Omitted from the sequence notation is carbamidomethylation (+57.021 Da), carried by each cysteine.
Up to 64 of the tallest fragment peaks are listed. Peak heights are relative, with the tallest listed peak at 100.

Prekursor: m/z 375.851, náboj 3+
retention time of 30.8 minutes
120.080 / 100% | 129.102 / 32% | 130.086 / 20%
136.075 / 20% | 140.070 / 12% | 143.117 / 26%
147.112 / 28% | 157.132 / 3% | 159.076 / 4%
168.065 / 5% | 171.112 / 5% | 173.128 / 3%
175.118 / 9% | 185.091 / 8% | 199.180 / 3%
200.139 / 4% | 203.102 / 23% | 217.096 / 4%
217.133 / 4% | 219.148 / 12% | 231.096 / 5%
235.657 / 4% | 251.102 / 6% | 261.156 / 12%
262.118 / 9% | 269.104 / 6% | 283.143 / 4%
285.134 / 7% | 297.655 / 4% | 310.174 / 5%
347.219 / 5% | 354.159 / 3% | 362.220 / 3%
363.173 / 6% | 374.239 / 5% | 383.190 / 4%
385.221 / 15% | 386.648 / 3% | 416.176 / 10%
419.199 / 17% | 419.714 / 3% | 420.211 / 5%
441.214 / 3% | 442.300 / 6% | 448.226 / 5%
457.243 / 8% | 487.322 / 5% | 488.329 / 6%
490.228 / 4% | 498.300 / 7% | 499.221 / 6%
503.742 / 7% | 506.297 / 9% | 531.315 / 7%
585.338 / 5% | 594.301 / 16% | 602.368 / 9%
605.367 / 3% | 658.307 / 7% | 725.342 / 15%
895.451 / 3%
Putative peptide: TEGIMHFYK
Posterior probability: 0.99
PTMs: none; Calculated mass: 1124.5325 Da; Bonds covered: 7 of 8; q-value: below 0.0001; Precursor neutral mass: 1124.531 Da; Order taken from the database: T1-E2
What each peak is: 120.080 -> imm F; 129.102 -> y1-H2O; 130.086 -> y1-NH3; 136.075 -> imm Y; 143.117 -> int. GI-CO; 147.112 -> y1; 171.112 -> int. GI; 203.102 -> a2; 231.096 -> b2; 269.104 -> int. MH; 285.134 -> int. HF; 297.655 -> y4²⁺; 310.174 -> y2; 363.173 -> y5²⁺; 383.190 -> b4-H2O; 416.176 -> int. MHF; 419.714 -> y6²⁺; 448.226 -> y7²⁺; 457.243 -> y3; 490.228 -> b8²⁺; 503.742 -> y8-H2O²⁺; 594.301 -> y4; 725.342 -> y5; 895.451 -> y7

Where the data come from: Source species: Caenorhabditis elegans. Experimental condition: material: embryos; treatment: heat stress (26 °C); extract: GFP-Trap immunoprecipitation. Proteins were subjected to digestion with trypsin. Note that the data were acquired on Orbitrap Exploris 480 with HCD fragmentation.